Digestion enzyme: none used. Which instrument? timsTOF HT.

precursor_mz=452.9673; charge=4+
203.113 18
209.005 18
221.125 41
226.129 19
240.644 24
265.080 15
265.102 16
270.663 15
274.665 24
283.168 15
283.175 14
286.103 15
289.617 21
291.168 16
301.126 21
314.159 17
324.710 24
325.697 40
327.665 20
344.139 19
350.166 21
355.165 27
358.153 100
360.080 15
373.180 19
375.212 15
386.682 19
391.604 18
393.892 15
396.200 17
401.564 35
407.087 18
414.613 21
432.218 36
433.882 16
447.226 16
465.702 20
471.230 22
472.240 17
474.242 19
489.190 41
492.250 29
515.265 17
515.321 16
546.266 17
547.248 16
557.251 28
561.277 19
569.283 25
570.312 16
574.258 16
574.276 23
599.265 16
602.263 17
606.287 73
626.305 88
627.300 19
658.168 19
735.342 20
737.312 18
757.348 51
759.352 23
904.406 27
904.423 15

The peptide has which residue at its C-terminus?
Histidine, written H.

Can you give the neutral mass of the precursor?
1807.840 Da, i.e. (m/z − 1.00728) × 4.

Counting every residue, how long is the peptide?
Number of residues: 15.

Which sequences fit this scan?
SFKENPTTFMGHYLH
Confidence: 99%

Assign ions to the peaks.
358.15 (int. GHY), 432.22 (y3), 447.23 (int. PTTF), 474.24 (b4-H2O), 489.19 (int. MGHY), 492.25 (b4), 569.28 (y4), 606.29 (b5), 626.31 (y5), 757.35 (y6), 904.41 (y7)

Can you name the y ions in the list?
y3, y4, y5, y6 and y7.

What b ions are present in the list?
b4 and b5.